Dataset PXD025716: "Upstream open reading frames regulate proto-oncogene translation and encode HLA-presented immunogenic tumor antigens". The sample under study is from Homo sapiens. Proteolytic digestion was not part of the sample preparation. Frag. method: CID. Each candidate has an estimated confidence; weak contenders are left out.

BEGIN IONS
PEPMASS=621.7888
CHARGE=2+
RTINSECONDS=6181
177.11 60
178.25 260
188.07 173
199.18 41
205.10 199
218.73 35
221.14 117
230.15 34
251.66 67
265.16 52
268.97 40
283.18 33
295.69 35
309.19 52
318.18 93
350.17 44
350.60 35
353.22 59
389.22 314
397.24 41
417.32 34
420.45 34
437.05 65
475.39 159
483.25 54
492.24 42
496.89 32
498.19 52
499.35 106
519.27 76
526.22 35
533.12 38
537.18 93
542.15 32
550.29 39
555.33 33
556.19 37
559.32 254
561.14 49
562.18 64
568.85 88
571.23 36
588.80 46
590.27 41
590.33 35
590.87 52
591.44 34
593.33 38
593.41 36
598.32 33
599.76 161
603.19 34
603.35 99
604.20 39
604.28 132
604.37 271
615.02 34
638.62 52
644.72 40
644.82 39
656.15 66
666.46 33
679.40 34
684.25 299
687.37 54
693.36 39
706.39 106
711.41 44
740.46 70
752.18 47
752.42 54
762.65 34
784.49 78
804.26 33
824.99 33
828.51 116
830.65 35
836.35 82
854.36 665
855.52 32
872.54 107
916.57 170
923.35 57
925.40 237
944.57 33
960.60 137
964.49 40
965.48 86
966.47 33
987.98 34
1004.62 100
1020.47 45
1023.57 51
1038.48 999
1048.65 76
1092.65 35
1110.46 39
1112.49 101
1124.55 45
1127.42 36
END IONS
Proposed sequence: EEDYFGLAIW
Chance of being right: 0.99
Calculated monoisotopic mass: 1241.5605 Da | Bonds covered: 5 of 9 | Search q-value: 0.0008 | Protein match: Protein 4.1 (EPB41, P11171) | Position in protein: 247-256 | Taxon: Homo sapiens | Residues whose order the peaks leave open: E1-Y4, G6-L7
Peak identities: 205.10 [y1 +W] | 318.18 [y2 +I] | 389.22 [y3 +A] | 559.32 [y5 +GL] | 706.39 [y6 +F] | 537.18 [b4] | 684.25 [b5 +F] | 854.36 [b7 +GL] | 925.40 [b8 +A] | 1038.48 [b9 +I] | 966.47 [y8-18] | 836.35 [b7-18] | 1020.47 [b9-18]